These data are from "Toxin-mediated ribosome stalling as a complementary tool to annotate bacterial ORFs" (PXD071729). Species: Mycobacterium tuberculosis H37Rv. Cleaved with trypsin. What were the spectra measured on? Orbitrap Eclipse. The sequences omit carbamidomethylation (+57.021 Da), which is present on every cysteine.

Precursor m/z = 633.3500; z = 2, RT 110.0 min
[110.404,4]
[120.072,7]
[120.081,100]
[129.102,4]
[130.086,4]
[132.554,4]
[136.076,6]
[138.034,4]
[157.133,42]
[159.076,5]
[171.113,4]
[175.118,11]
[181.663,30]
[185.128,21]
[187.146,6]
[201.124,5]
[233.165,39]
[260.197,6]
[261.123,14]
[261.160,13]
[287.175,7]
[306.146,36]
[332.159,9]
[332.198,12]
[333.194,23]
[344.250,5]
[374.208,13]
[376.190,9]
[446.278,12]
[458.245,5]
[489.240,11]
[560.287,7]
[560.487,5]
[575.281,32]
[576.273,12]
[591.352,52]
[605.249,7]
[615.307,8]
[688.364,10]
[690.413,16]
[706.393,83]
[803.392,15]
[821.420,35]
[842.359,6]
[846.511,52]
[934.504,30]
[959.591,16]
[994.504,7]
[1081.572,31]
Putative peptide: ALFLDPYLWK
Assignment confidence: very high
Close rivals: none found
Molecular formula: C65H92N12O14
Theoretical neutral mass: 1264.6856 Da
Neutral mass: 1264.685 Da
Cleavage: one end was not made by the enzyme
Residues the ladder does not order: A1-L2, P6-Y7, W9-K10
Annotated peaks:
* 120.081 = imm(F)
* 129.102 = y1-H2O
* 130.086 = y1-NH3
* 136.076 = imm(Y)
* 157.133 = a2
* 185.128 = b2
* 233.165 = int(LF-CO)
* 261.123 = int(PY)
* 261.160 = int(LF)
* 332.198 = b3
* 333.194 = y2
* 374.208 = int(PYL)
* 376.190 = int(FLD)
* 446.278 = y3
* 560.287 = int(PYLW)
* 706.393 = y5
* 821.420 = y6
* 934.504 = y7
* 1081.572 = y8